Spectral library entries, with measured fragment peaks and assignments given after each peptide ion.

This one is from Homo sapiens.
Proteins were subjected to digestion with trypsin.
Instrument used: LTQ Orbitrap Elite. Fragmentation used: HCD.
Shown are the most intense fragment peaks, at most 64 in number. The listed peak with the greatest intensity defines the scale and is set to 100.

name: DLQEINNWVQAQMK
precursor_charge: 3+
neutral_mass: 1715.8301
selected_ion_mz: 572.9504
#m/z	интенсивность (%)	отнесение
130.064	18.1
132.830	12.0
138.712	11.7
147.113	16.0	y(1)
150.396	11.6
159.091	76.6	imm W
201.123	100.0	a(2)
229.120	14.2	b(2)
328.160	12.3	internal QAQ
343.749	13.4
357.180	13.8	b(3)
477.245	23.9	y(4)
486.217	25.8	b(4)
487.228	15.1
588.282	34.9	y(5)-NH3
591.281	14.9
605.304	64.4	y(5)
704.371	46.5	y(6)
810.351	12.4	b(7)-NH3
830.343	13.5
1205.622	13.6
1371.004	12.5
Confidence: very strong, 99%

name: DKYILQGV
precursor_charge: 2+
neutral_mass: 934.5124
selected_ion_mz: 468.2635
#m/z	интенсивность (%)	отнесение
120.080	5.8
129.066	5.2
129.102	100.0
131.118	10.4
136.076	15.7	imm Y
141.066	4.1
157.097	10.3	y(2)-H2O
169.061	7.8
175.107	87.4	y(2)
186.087	4.7	internal QG
197.164	5.5
199.180	4.7	internal IL-CO
209.092	11.7
224.103	10.6
225.123	8.3
226.118	24.2	b(2)-H2O
227.175	4.7	internal IL
240.134	7.9
242.150	33.7	internal LQ
244.129	27.8	b(2)
246.644	5.7
249.160	22.8	internal YI-CO
268.131	4.9
270.181	4.9
277.155	21.8	internal YI
285.156	32.1	y(3)-H2O
286.140	10.4	y(3)-NH3
299.172	5.6	internal LQG
303.166	10.5	y(3)
320.160	8.1
340.185	4.6
348.695	5.1
355.161	7.3
357.212	5.7
379.196	8.9	a(3)
381.217	4.6	b(6)^2
389.181	24.9	b(3)-H2O
390.175	4.5
390.239	6.3	internal YIL
399.222	11.3	y(4)-NH3
405.247	7.6	internal KYI
407.192	41.3	b(3)
416.249	7.0	y(4)
433.246	15.4
470.294	4.4
492.281	17.6	a(4)
493.277	5.9
502.265	7.4	b(4)-H2O
503.251	8.9	b(4)-NH3
518.221	14.4
518.329	6.8	internal KYIL
520.276	76.4	b(4)
546.324	9.3
575.240	6.8
603.320	4.9
605.370	15.7
611.297	8.6
613.295	4.8
631.313	4.3
633.362	26.7	b(5)
648.329	4.4
650.384	5.7
724.382	8.1
761.419	7.8	b(6)
Confidence: very strong, 98%

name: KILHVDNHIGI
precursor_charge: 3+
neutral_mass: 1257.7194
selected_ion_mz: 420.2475
#m/z	интенсивность (%)	отнесение
120.081	36.3
129.102	59.1
130.086	14.5
132.102	29.5	y(1)
133.043	36.2
135.038	14.5
136.076	39.5
143.118	59.4
147.113	37.4
181.061	14.0
183.113	27.9
189.123	46.4	y(2)
197.129	16.1
197.164	22.3
199.072	19.5
215.138	26.9
216.098	33.9
221.103	17.3
224.158	20.5
228.134	18.6
235.144	35.4
244.093	37.1
251.149	41.4
258.146	21.7
267.109	18.5
276.154	25.7
302.138	14.2
304.838	38.2
344.681	16.6
358.177	16.2
364.233	19.5
367.135	30.5
380.194	16.8
394.202	35.9
399.734	20.2
401.221	14.5
402.221	19.4	b(7)-NH3^2
413.215	54.5
448.241	42.3
452.730	21.3	y(8)^2
456.757	100.0
465.271	81.9
466.203	24.9
470.750	29.2	b(8)-NH3^2
479.263	35.8	b(8)^2
492.329	27.6	b(4)
500.265	14.0	y(9)-H2O^2
509.277	22.5	y(9)^2
526.296	46.8
551.306	16.8
579.286	18.4
603.259	16.9
625.363	17.5
626.369	28.4
668.340	20.4	y(6)
716.338	18.3
767.407	16.8	y(7)
785.409	16.4
786.396	41.2
787.401	85.1
801.428	16.1
803.439	47.9	b(7)-NH3
829.427	15.6
900.482	29.2
Confidence: very strong, 99%

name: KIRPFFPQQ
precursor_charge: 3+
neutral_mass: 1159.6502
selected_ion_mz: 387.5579
#m/z	интенсивность (%)	отнесение
120.081	73.4	imm F
129.066	5.8	y(1)-H2O
129.102	14.9
130.050	100.0	y(1)-NH3
130.064	13.2
143.117	7.5
147.076	72.0	y(1)
159.091	6.0
175.086	7.8
187.144	6.4
217.133	9.1	internal PF-CO
226.118	26.4	internal PQ
241.082	47.9
245.128	13.0	internal PF
246.123	6.5
253.092	4.0
257.092	5.8
258.107	6.1	y(2)-NH3
298.508	3.9
299.197	8.9
307.710	14.9
313.194	11.0	b(5)-NH3^2
321.708	17.2	b(5)^2
338.135	11.3
356.236	14.3
356.733	4.0
370.235	15.3
372.731	21.4
381.244	89.0
395.242	53.4	b(6)^2
398.284	8.3	b(3)
401.232	4.1
429.771	34.7
441.766	6.2
443.768	21.2	b(7)^2
452.281	10.0
485.283	5.4
486.611	4.7
493.801	4.1
495.338	5.9	b(4)
507.797	4.2	b(8)^2
543.311	5.7
545.353	5.6
548.295	11.1	internal RPFF
551.826	12.7
572.833	5.6
601.363	10.3
614.413	10.0	a(5)
625.379	14.5	b(5)-NH3
626.398	7.7
633.387	4.9
636.875	4.3
642.408	26.2	b(5)
661.377	6.1
711.460	3.8
739.464	18.6
740.457	6.8
744.455	6.9
761.481	56.5	a(6)
763.481	4.0
772.451	13.0	b(6)-NH3
773.443	9.6
789.476	89.4	b(6)
886.494	4.5
Confidence: very strong, 99%